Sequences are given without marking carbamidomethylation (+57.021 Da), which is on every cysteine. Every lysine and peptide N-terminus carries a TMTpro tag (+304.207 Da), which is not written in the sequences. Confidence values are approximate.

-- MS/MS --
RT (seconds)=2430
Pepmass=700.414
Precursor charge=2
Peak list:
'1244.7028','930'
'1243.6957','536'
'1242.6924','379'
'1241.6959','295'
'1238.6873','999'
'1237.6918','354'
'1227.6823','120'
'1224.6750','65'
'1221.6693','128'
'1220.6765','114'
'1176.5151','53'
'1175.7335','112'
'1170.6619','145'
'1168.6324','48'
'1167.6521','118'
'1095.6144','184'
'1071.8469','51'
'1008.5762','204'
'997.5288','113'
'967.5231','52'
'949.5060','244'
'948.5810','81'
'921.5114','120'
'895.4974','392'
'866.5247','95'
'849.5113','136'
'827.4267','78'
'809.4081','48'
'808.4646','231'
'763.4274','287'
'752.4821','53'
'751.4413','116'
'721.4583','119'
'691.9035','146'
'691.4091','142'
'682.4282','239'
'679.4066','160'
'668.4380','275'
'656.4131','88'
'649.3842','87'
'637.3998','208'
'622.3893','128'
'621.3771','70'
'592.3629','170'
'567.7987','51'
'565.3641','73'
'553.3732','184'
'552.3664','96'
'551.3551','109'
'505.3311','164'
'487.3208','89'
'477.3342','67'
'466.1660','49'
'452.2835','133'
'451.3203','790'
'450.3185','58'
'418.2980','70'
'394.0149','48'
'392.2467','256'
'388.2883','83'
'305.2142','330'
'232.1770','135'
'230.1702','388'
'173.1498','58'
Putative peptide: SISGNWK [confident, 99%]
Formula: C51[13C]14H104N12[15N]4O17
Monoisotopic mass: 1398.8116 Da
Intensity explained: 34%
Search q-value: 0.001
Neutral mass: 1398.813 Da
Peak annotations: 451.32 (y1), 637.40 (y2), 751.44 (y3), 808.46 (y4), 895.50 (y5), 1008.58 (y6), 392.25 (b1), 505.33 (b2), 592.36 (b3), 649.38 (b4), 763.43 (b5), 949.51 (b6), 487.32 (b2-H2O), 477.33 (a2), 921.51 (a6), 691.41 (precursor-H2O^2+), 691.90 (precursor-NH3^2+), 305.21 (intact tag)

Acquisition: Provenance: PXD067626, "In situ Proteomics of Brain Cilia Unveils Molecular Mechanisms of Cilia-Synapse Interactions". Sample origin: Mus musculus. Sample conditions: extract: streptavidin-enriched biotinylated proteins; fraction: fraction 10. Proteins were proteolysed with trypsin. Fragmentation by HCD.